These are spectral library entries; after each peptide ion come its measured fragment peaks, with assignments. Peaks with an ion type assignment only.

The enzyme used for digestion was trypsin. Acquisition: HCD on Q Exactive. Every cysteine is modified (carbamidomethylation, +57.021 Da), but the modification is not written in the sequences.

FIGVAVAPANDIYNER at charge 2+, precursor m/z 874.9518
120.081 : 4187 immonium F
175.118 : 1437 y1
228.134 : 3518 GVA internal
233.165 : 5634 a2
261.159 : 3811 b2
318.180 : 5527 b3
341.218 : 658 IGVA internal
488.286 : 932 b5
694.355 : 2837 y5
923.405 : 844 y7
1091.504 : 9999 y9
1162.543 : 4892 y10
1261.601 : 2512 y11
Reliability: almost certain, 99%

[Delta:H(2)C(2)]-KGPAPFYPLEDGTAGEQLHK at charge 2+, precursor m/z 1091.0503
110.071 : 9999 immonium H
127.123 : 1683 a1
129.102 : 645 y1-18
130.085 : 465 y1-17
147.113 : 721 y1
155.081 : 467 GP internal
155.117 : 2243 b1
195.112 : 767 b2-17
217.132 : 420 PF-28 internal
245.128 : 950 PF internal
251.149 : 1715 LH internal
266.160 : 3117 y2-18
284.171 : 5248 y2
315.129 : 785 GEQ internal
352.233 : 2373 a4
362.214 : 499 b4-18
363.200 : 931 b4-17
380.229 : 5771 b4
397.252 : 637 y3
408.190 : 656 PFY internal
413.218 : 568 PAPF internal
596.349 : 664 a6
624.349 : 780 b6
711.374 : 854 y6
787.407 : 3701 b7
940.481 : 2959 y9
1055.503 : 558 y10
1241.598 : 623 b11
1394.709 : 3789 y13
Reliability: highly likely, 85%